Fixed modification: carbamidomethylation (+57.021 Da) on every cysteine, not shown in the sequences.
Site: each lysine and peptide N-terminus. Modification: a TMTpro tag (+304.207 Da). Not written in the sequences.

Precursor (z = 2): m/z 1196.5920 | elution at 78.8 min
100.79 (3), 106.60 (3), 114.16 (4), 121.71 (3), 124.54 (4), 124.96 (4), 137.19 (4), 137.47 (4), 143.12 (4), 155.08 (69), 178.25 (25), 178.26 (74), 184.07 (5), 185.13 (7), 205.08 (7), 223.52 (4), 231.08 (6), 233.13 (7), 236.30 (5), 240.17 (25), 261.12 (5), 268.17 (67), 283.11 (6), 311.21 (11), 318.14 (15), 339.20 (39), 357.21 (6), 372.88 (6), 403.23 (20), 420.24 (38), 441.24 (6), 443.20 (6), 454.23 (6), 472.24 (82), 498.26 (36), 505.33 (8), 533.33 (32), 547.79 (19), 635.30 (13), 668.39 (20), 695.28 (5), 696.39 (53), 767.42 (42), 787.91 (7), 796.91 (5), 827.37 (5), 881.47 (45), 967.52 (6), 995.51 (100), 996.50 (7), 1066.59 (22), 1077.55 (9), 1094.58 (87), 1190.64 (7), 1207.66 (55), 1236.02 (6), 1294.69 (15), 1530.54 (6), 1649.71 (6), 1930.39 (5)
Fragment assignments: 205.08: y2 | 472.24: y5 | 635.30: y6 | 420.24: b1 | 533.33: b2 | 696.39: b3 | 767.42: b4 | 881.47: b5 | 995.51: b6 | 1094.58: b7 | 1207.66: b8 | 1294.69: b9 | 454.23: y5-H2O | 1077.55: b7-NH3 | 1190.64: b8-NH3 | 505.33: a2 | 668.39: a3 | 1066.59: a7 | 155.08: int(PG) | 185.13: int(IA) | 233.13: int(YP-CO) | 261.12: int(YP) | 268.17: int(PGI) | 318.14: int(YPG) | 339.20: int(PGIA) | 357.21: int(VLSG)
Match: DLYANNVLSGGTTM(+15.99)YPGIAD 99%
Modified residues: oxidation on M14
Chemical formula: C98[13C]7H163N23[15N]2O36S
Error: +4.4 ppm
Bond coverage: 12 of 19
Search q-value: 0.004
Termini: one end was not made by the enzyme
Order not shown by the fragments: G10-M14, P16-I18, A19-D20

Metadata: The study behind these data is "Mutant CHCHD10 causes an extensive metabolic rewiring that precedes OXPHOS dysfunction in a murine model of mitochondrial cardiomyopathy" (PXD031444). The sample was taken from Mus musculus. The sample: material: heart. The peptides come from proteins digested with trypsin. Instrument: Orbitrap Fusion Lumos, HCD.